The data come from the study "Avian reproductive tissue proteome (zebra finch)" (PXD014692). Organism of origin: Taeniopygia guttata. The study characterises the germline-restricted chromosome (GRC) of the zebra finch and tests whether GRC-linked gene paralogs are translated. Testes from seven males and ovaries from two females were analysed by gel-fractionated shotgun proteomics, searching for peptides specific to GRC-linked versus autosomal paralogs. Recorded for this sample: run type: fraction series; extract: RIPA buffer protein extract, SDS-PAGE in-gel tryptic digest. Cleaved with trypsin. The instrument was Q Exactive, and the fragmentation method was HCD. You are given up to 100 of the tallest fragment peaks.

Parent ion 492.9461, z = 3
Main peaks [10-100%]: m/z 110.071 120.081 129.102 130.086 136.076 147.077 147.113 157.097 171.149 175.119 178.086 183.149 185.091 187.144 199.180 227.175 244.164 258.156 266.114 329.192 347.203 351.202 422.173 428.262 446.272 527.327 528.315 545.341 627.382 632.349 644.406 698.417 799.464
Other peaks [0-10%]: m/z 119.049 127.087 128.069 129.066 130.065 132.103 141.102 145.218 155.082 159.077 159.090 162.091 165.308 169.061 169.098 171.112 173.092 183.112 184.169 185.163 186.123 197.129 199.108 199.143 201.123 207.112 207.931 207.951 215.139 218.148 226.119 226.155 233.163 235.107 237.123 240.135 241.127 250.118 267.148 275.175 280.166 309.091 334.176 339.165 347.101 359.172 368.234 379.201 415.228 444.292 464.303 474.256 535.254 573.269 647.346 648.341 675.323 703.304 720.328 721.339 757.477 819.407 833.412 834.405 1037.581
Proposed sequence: LLGQ[Deamidated]C[Carbamidomethyl]FLVVVATR (prob. 0.98)
Formula: C67H113N17O18S
Calculated mass: 1475.8170 Da
Precursor error: -0.4 ppm
Intensity explained: 47%
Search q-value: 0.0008
Stretches of unproven order: G3-C5, A11-T12
Annotated peaks:
120.08  immonium F
155.08  AT-H2O internal
171.11  LG internal
171.15  VV-CO internal
173.09  AT internal
175.12  y1
199.14  VV internal
199.18  a2
227.18  b2
258.16  y2-H2O
329.19  y3-H2O
347.10  GQ[Deamidated]C[Carbamidomethyl] internal
347.20  y3
428.26  y4-H2O
446.27  y4
527.33  y5-H2O
528.32  y5-NH3
545.34  y5
573.27  b5
627.38  y6-NH3
644.41  y6
703.30  b6-NH3
720.33  b6
833.41  b7